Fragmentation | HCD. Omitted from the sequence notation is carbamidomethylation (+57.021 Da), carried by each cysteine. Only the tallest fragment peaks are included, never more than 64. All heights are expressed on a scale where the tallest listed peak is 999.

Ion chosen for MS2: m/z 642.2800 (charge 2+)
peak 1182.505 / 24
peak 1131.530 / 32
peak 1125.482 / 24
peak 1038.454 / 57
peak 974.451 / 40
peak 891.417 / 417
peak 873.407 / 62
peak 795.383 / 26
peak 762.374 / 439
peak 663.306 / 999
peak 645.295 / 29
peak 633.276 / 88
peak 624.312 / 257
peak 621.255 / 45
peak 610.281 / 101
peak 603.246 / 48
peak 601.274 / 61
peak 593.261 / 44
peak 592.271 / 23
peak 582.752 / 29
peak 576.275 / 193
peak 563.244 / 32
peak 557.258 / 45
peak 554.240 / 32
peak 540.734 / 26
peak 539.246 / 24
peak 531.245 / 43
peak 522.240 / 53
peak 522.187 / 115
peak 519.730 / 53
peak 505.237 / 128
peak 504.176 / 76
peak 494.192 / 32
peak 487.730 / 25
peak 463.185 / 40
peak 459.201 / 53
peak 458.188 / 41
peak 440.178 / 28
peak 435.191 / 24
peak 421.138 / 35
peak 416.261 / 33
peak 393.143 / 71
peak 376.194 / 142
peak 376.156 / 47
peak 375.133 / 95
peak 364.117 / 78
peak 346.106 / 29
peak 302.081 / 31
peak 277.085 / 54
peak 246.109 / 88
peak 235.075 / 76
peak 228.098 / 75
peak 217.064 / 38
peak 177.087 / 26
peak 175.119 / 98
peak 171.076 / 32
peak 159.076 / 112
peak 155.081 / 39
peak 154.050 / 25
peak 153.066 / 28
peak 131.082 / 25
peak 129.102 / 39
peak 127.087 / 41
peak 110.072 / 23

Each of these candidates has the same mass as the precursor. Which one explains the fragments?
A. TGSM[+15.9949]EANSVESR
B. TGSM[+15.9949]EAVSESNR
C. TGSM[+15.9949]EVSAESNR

C, TGSM[+15.9949]EVSAESNR. b and y ions with a match: 12 for A, 15 for B and 17 for C.

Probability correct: 0.99
Annotation: {"175.12": "y1+", "376.19": "y3+", "505.24": "y4+", "576.28": "y5+", "663.31": "y6+", "762.37": "y7+", "891.42": "y8+", "1038.45": "y9+", "519.73": "y9++", "1125.48": "y10+", "563.24": "y10++", "1182.51": "y11+", "159.08": "b2+", "246.11": "b3+", "393.14": "b4+", "522.19": "b5+", "621.26": "b6+", "645.30": "y6-H2O+", "873.41": "y8-H2O+", "974.45": "y9-CH4SO+", "487.73": "y9-CH4SO++", "531.25": "y10-CH4SO++", "554.24": "y10-H2O++", "582.75": "y11-H2O++", "228.10": "b3-H2O+", "375.13": "b4-H2O+", "458.19": "b5-CH4SO+", "504.18": "b5-H2O+", "557.26": "b6-CH4SO+", "603.25": "b6-H2O+", "131.08": "a2+", "494.19": "a5+", "593.26": "a6+", "610.28": "precursor-CH4SO++", "633.28": "precursor-H2O++", "217.06": "int(SM[+15.9949]-H2O)", "235.08": "int(SM[+15.9949])", "277.09": "int(M[+15.9949]E)", "346.11": "int(SM[+15.9949]E-H2O)", "364.12": "int(SM[+15.9949]E)", "376.16": "int(M[+15.9949]EV)", "421.14": "int(GSM[+15.9949]E)", "463.19": "int(SM[+15.9949]EV)"}